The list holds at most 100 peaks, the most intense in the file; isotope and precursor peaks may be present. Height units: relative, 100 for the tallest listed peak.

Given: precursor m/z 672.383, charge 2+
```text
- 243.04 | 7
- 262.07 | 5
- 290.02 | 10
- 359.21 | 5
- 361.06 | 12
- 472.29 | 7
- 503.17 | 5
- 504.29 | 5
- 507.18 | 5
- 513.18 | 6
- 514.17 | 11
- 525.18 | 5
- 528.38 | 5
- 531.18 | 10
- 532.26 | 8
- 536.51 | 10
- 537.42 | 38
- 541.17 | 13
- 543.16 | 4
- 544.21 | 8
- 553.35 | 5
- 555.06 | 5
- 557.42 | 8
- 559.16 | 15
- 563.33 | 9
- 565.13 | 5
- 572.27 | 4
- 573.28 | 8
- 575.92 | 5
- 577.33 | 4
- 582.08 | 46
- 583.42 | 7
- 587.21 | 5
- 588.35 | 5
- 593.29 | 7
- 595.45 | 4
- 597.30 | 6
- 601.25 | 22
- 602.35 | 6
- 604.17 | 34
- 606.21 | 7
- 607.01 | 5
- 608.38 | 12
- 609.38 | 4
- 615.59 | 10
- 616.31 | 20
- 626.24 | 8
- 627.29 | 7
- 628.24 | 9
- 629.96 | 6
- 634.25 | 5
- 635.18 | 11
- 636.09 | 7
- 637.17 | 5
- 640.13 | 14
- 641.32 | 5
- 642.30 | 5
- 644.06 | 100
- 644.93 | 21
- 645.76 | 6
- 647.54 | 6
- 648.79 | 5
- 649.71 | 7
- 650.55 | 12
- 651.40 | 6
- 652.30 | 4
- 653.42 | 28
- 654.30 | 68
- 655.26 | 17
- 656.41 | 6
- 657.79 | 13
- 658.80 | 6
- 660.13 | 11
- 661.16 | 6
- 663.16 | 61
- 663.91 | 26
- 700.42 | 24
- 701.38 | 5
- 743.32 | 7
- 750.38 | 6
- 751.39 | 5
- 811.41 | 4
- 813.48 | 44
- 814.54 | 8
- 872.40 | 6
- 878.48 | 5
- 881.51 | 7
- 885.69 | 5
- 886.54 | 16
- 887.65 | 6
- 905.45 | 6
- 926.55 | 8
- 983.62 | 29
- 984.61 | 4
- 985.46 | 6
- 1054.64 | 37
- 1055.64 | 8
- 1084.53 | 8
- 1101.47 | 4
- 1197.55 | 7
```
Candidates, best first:
1) C(+57.02)EAGLLVELVLK (prob. 0.99)
Mods: carbamidomethylation on C1
Calculated mass: 1342.7530 Da
Observed mass: 1342.751 Da
Peptide ends: one end was not made by the enzyme
Peak identities: 644.06 b6; 663.16 p-H2O++; 813.48 y7; 1054.64 y10; 983.62 y9; 700.42 y6; 601.25 y5; 644.93 b6 iso1; 616.31 a6; 361.06 b3; 514.17 b5-NH3; 290.02 b2; 531.18 b5; 626.24 b6-H2O; 814.54 y7 iso1; 1084.53 b10; 1055.64 y10 iso1; 926.55 y8; 472.29 y4; 743.32 b7; 1197.55 b11; 513.18 b5-H2O; 985.46 b9; 872.40 b8; 602.35 y5 iso1; 503.17 a5; 701.38 y6 iso1; 262.07 a2; 359.21 y3; 984.61 y9 iso1

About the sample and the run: Experimental condition: run type: standard; material: synthetic tryptic peptide pool. Note that the data were acquired on Orbitrap Fusion ETD with CID fragmentation. Fragment m/z values are accurate only to about 0.5. These are synthetic peptides, not a digest.